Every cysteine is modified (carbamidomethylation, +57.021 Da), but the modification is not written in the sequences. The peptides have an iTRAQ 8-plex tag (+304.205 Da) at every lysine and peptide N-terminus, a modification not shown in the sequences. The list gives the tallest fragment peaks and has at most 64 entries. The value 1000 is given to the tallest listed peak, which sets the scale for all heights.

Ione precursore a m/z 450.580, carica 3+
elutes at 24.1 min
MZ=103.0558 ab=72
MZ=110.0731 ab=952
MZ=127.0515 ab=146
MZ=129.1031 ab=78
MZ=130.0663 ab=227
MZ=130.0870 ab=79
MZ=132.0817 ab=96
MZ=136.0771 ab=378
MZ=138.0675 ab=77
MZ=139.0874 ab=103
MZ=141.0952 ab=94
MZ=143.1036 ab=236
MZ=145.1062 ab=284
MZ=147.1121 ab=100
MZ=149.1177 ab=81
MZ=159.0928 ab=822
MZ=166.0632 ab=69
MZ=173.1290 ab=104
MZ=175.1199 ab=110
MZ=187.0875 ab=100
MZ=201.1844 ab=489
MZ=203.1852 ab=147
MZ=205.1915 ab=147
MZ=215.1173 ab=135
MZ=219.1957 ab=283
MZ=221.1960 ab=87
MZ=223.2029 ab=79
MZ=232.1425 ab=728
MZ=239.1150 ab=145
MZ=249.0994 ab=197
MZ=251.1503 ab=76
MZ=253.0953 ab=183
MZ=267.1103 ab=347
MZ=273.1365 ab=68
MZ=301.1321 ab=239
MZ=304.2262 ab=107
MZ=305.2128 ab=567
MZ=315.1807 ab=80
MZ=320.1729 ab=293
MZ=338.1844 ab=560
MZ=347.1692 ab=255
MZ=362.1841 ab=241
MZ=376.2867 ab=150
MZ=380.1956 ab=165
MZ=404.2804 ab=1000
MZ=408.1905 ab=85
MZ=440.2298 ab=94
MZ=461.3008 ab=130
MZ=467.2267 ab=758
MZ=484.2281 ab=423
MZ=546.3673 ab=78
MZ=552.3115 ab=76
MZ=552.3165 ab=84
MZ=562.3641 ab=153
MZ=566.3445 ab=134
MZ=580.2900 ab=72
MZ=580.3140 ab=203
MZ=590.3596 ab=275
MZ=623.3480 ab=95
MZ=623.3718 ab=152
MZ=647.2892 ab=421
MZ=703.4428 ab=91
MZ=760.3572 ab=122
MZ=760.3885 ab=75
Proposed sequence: VWLYHDGR
Confidence: near certain, 99%
Not ruled out: none close
Mods: only the fixed ones
Elemental formula: C56[13C]7H92N17[15N]O15
Calculated monoisotopic mass: 1348.7195 Da
Bonds covered: 7 of 7
Measured neutral mass: 1348.718 Da
Ions assigned:
| m/z | ion |
|---|---|
| 175.1199 | y_1 |
| 232.1425 | y_2 |
| 347.1692 | y_3 |
| 484.2281 | y_4 |
| 647.2892 | y_5 |
| 760.3885 | y_6 |
| 404.2804 | b_1 |
| 590.3596 | b_2 |
| 703.4428 | b_3 |
| 215.1173 | y_2-NH3 |
| 376.2867 | a_1 |
| 562.3641 | a_2 |
| 253.0953 | int(HD) |
| 273.1365 | int(YH-CO) |
| 301.1321 | int(YH) |
| 110.0731 | H immonium |
| 136.0771 | Y immonium |
| 159.0928 | W immonium |
| 305.2128 | intact tag |

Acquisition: Sample species: Felis catus. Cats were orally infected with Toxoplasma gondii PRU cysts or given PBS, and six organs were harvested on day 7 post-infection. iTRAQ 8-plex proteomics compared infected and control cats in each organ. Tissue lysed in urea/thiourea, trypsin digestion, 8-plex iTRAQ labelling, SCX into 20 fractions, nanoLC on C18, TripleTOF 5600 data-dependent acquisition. Sample details: time: 7 days post-infection. Peptides were generated by digestion with trypsin. Acquisition was done on TripleTOF 5600.